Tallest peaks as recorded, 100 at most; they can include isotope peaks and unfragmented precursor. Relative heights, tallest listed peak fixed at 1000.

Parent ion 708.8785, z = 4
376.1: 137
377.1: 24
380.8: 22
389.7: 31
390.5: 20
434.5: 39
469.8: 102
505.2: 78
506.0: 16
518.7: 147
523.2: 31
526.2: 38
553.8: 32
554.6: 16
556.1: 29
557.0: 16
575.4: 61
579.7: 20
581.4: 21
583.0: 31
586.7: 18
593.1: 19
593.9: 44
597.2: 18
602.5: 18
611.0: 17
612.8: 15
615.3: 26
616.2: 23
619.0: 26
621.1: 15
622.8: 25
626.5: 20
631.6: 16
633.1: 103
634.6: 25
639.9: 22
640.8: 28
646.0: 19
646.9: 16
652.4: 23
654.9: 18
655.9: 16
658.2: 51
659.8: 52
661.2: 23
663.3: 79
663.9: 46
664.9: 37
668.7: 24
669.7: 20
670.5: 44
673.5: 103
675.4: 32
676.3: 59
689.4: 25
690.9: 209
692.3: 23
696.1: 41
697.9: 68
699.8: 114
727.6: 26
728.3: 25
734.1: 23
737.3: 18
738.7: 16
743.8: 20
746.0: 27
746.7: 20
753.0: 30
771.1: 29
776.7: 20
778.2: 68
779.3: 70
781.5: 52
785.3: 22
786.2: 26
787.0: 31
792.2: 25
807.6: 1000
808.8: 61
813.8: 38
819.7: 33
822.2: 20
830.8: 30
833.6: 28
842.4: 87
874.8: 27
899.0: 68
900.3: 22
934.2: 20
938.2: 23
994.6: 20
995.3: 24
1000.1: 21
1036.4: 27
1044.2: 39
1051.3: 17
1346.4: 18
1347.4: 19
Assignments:
y1 376.1
y2 505.2
y3 633.1
y12^2 785.3
y13^2 842.4
y14^2 899.0
b8 1036.4
b8^2 518.7
b8-H3PO4^2 469.8
y1 iso1 377.1
y2 iso1 506.0
Peptide call: (+229.16)-AAQAS(+79.97)LNALNDPIAVEQALQEK(+229.16)
How sure: probable, 90%
Calculated monoisotopic mass: 2831.4836 Da; Intensity explained: 17%; Neutral mass: 2831.485 Da; Order taken from the database: A1-A8, D11-L19

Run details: Organism(s): Mus musculus. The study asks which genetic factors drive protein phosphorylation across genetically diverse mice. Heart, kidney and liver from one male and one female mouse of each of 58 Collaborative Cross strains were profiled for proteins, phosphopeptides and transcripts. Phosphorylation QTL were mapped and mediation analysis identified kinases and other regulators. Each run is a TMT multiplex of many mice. Recorded for this sample: strain: Collaborative Cross strains (mixed in multiplex); material: liver; treatment: fasted 6 hours; extract: Fe-NTA phosphopeptide enrichment; multiplexed samples: male and female mice of 58 Collaborative Cross strains plus pooled reference. Digestion was done with trypsin. Acquired with CID fragmentation. Fragment m/z values are accurate only to about 0.5.